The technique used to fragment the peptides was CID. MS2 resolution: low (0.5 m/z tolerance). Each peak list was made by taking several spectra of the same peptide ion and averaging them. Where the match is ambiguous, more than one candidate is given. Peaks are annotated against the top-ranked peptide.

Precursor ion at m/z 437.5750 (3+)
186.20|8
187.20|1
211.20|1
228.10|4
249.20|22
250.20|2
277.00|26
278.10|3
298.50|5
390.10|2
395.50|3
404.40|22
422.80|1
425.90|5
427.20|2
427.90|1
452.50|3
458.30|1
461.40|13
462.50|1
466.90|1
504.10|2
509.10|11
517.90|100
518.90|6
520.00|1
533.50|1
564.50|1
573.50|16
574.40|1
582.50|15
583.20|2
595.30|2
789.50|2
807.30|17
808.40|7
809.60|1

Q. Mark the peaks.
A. 595.30 y5; 807.30 y7 +PD; 404.40 y7 2+; 461.40 y8 2+ +N; 517.90 y9 2+ +L; 582.50 y10 2+ +E; 277.00 b2 +FE; 504.10 b4 +LN; 228.10 y2-H2O; 509.10 y9-NH3 2+ or y9-H2O 2+; 808.40 y7 M+1

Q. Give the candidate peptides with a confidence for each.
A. FELNPDHVLVK
Estimated confidence: high

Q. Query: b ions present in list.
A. b2 and b4.